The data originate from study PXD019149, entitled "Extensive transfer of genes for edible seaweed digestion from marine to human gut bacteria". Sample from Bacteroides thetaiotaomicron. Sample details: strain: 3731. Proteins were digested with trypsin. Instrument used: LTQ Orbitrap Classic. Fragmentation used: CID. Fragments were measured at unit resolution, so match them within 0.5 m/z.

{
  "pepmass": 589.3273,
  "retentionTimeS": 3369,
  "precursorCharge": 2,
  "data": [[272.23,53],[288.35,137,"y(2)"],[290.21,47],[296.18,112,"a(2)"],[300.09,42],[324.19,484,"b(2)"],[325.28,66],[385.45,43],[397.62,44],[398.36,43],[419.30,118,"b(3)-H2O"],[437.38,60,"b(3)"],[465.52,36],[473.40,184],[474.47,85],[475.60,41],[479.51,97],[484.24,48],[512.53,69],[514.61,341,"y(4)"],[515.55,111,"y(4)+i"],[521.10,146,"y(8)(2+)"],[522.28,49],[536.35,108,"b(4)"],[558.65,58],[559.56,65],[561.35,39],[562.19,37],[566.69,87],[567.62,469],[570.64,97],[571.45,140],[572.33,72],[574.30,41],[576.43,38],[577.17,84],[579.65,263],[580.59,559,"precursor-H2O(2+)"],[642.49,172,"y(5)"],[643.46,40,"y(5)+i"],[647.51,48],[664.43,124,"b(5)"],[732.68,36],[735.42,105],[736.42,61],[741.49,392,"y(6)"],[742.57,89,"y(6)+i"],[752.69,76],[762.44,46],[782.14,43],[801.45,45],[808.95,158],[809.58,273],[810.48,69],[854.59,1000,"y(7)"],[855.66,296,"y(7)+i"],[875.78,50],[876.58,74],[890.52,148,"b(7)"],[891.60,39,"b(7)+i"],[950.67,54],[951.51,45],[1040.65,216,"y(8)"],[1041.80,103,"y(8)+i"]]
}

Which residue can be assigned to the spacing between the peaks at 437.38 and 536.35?
gap=98.97; residue=valine (V); residue mass=99.07

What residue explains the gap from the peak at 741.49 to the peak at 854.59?
The residue matching the gap of 113.10 is leucine or isoleucine (L/I), residue mass 113.08.

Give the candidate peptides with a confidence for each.
HWLVQPELR, 0.99